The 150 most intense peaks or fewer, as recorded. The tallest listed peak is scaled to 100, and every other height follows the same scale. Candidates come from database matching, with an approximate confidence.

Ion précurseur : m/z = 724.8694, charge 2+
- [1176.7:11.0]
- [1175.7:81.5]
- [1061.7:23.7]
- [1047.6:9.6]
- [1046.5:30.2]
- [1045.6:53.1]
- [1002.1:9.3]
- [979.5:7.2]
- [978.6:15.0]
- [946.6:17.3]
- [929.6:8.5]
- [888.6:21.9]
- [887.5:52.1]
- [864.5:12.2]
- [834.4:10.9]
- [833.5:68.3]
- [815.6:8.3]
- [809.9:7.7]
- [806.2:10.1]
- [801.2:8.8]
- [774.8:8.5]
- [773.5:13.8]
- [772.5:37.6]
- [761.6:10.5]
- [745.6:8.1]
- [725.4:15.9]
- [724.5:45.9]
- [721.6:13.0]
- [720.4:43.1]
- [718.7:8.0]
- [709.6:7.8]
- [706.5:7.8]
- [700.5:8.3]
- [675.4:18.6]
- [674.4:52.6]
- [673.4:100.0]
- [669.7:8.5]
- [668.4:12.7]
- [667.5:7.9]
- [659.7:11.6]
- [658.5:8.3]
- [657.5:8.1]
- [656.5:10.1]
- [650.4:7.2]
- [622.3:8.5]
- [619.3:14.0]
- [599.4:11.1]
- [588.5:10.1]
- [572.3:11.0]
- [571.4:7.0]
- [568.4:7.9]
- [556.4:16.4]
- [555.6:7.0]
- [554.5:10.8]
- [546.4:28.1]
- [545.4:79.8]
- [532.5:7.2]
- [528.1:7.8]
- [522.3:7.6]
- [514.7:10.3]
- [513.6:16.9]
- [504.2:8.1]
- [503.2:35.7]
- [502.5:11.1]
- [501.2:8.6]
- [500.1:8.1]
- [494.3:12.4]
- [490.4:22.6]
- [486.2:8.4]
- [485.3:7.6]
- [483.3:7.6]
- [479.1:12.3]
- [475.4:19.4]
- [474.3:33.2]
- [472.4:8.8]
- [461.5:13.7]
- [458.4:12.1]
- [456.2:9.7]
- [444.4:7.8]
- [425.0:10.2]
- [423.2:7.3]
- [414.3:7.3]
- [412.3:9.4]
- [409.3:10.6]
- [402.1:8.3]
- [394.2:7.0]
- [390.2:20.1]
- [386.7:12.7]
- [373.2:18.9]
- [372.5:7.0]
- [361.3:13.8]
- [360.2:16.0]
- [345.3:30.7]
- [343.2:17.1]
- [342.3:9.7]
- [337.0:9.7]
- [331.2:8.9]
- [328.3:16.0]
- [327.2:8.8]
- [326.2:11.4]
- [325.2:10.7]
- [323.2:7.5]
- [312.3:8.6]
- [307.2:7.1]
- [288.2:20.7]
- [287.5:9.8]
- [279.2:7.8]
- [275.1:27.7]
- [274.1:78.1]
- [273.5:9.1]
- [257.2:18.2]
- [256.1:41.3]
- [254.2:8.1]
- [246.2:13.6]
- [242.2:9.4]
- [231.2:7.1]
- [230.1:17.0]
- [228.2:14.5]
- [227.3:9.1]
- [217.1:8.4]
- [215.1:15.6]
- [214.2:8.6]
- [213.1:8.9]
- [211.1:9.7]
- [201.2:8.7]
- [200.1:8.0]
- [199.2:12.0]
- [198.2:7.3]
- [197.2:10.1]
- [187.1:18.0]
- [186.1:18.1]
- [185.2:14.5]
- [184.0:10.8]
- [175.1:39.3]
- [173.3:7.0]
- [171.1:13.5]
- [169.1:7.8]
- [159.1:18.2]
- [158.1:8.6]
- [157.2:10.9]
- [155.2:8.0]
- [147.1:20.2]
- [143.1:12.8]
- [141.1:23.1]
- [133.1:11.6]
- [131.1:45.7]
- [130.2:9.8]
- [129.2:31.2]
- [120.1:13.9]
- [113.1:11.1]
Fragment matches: 147.1: y1 +K; 361.3: y3 +TI; 490.4: y4 +E; 720.4: y6 +TE; 833.5: y7 +I; 946.6: y8 +I; 1061.7: y9 +D; 1175.7: y10 +N; 274.1: b2 +LC[Carbamidomethyl]; 503.2: b4 +ND; 129.2: y1-H2O; 242.2: y2-H2O; 472.4: y4-H2O; 929.6: y8-NH3; 256.1: b2-H2O; 485.3: b4-H2O; 486.2: b4-NH3; 599.4: b5-NH3; 246.2: a2; 360.2: a3; 504.2: b4 isotope; 721.6: y6 isotope; 834.4: y7 isotope; 1176.7: y10 isotope
Likeliest peptide: LC[Carbamidomethyl]NDIITEETIK (0.99)
Modified residues: carbamidomethylation on C2; Chemical formula: C61H105N15O23S; Precursor error: +1.0 ppm; From protein: ATP-dependent Clp protease ATP-binding subunit ClpX (clpX, P57548); Protein positions: 43-54

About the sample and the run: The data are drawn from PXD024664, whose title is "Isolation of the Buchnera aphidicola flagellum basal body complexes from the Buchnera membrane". Sample from Buchnera aphidicola str. APS (Acyrthosiphon pisum). The sample: strain: APS (symbiont of Acyrthosiphon pisum); material: Buchnera cells isolated from pea aphids; host: Acyrthosiphon pisum line LSR1, 4th instar. For digestion, trypsin was used. Mass spectrometer: Orbitrap Fusion. Fragments were measured at unit resolution, so match them within 0.5 m/z.